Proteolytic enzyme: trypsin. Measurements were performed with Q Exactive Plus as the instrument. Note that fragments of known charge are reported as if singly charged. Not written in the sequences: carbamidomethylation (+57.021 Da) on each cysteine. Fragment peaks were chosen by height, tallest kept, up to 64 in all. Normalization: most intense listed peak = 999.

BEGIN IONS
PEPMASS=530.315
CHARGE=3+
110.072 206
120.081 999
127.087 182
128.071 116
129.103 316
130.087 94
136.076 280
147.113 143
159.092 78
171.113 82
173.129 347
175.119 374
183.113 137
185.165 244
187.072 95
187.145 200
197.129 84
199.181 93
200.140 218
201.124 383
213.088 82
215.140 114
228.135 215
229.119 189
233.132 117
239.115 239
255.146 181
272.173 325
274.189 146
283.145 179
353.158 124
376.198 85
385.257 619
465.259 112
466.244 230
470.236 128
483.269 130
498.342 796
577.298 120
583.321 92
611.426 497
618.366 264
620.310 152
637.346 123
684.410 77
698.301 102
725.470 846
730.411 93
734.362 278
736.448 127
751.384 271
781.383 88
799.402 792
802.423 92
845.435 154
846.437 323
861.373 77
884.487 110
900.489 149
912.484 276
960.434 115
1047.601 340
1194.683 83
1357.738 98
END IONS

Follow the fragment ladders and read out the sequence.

Since the precursor at m/z 530.315 has charge 3+, its neutral mass is 1587.923 Da.

The y ladder begins at 19.018 (water plus a proton) and is read from the C-terminus:
y1 175.119: +156.101 = R
y2 272.173: +97.054 = P
y3 385.257: +113.084 = L/I
y4 498.342: +113.085 = L/I
y5 611.426: +113.084 = L/I
y6 725.470: +114.044 = N
Final y -> MH+: 863.46 = a gap, left open

From a start of one proton (1.007), the b ions read from the N-terminal end:
b2 239.115: +238.108 = a gap that could be H + T
b3 353.158: +114.043 = N
b4 466.244: +113.086 = L/I
b5 637.346: +171.102 = K(+43.01)
b6 751.384: +114.038 = N

From b 751.384, y 725.470 and the neutral mass: 113.08 = L/I

What the steps support is [238.108 Da]NLK[Carbamyl]NLNLLLPR; they leave the rest open. Each L may be isoleucine.

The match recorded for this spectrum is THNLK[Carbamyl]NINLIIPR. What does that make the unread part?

238.108 = TH (calculated 238.107)
Its calculated mass is 1587.921 Da, and the precursor gives 1587.923.

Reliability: 90%
Interpreted peaks:
- imm. H, 110.072
- y_1, 175.119
- b_2, 239.115
- y_2-NH3, 255.146
- y_2, 272.173
- b_3, 353.158
- b_6++, 376.198
- y_3, 385.257
- b_4, 466.244
- y_4, 498.342
- y_5, 611.426
- b_5, 637.346
- y_6, 725.470
- b_6-NH3, 734.362
- b_6, 751.384